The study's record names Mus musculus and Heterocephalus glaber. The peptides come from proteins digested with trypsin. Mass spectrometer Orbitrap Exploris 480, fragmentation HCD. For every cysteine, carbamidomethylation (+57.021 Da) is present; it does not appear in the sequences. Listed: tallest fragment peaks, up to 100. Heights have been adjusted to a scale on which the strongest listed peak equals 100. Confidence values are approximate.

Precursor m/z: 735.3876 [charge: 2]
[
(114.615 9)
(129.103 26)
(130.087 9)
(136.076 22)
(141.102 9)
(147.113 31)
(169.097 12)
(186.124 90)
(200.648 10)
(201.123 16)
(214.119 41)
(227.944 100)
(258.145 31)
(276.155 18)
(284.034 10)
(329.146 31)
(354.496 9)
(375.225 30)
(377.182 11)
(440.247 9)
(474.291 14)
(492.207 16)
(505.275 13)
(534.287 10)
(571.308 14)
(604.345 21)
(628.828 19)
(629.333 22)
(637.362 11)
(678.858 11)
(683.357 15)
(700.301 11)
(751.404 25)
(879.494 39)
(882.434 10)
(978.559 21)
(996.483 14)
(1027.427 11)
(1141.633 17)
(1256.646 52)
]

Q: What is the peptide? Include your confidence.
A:
1) NVDYVKNYVVEK	99%

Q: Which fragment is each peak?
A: 186.12 -> a2 | 1256.65 -> y10 | 214.12 -> b2 | 879.49 -> y7 | 329.15 -> b3 | 258.15 -> y2-H2O | 147.11 -> y1 | 375.23 -> y3 | 129.10 -> y1-H2O | 751.40 -> y6 | 629.33 -> y10++ M+1 | 136.08 -> imm. Y | 978.56 -> y8 | 628.83 -> y10++ | 276.16 -> y2 | 1141.63 -> y9 | 492.21 -> b4 | 996.48 -> b8 | 474.29 -> y4 | 571.31 -> y9++ | 505.28 -> int YVKN | 637.36 -> y5 | 377.18 -> int NYV | 440.25 -> y7++ | 130.09 -> y1-NH3

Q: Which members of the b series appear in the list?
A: b2, b3, b4 and b8.

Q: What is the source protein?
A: unspecific monooxygenase (CYP2C9, A0A0P6J0T3, Heterocephalus glaber), residues 236 to 247; number of other genes with the same peptide: 1.